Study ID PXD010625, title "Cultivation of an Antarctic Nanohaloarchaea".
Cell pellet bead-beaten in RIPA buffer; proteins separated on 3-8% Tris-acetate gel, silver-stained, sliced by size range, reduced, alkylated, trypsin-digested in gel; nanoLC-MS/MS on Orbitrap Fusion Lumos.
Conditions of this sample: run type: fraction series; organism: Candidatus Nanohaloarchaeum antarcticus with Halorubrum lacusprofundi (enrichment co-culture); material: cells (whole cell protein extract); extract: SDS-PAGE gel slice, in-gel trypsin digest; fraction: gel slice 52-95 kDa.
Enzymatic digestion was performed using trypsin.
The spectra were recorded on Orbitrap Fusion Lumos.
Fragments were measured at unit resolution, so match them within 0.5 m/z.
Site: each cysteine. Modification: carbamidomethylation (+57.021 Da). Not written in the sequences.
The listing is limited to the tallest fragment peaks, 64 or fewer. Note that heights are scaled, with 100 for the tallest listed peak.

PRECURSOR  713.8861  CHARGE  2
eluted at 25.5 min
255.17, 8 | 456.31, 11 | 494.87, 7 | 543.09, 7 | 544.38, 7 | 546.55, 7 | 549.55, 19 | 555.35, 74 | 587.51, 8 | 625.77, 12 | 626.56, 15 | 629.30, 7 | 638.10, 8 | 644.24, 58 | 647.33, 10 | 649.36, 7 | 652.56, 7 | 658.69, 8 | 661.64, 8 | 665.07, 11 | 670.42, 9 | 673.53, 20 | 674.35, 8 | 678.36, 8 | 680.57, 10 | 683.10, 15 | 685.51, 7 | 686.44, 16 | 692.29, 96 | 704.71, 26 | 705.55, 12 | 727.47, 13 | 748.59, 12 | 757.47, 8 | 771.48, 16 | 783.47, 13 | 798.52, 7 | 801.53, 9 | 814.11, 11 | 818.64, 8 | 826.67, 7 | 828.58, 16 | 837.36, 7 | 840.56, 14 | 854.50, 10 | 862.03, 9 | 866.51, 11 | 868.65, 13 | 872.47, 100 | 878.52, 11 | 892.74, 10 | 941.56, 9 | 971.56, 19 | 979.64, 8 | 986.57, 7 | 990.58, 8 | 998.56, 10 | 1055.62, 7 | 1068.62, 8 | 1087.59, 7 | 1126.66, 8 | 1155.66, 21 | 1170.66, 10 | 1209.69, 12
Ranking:
- TVETIRGDVPSPR, probability 0.99
Molecular formula: C60H103N19O21 | Precursor mass error: +0.0 ppm | Intensity explained: 35% | Neutral mass: 1425.758 Da | Residues the ladder does not order: T1-E3, T4-I5, P12-R13
Peak labels:
456.31 → y4
555.35 → y5
670.42 → y6
727.47 → y7
549.55 → y10^2
544.38 → b5
757.47 → b7
872.47 → b8
971.56 → b9
1068.62 → b10
1155.66 → b11
255.17 → y2-NH3
866.51 → y8-NH3
979.64 → y9-NH3
1209.69 → y11-NH3
854.50 → b8-H2O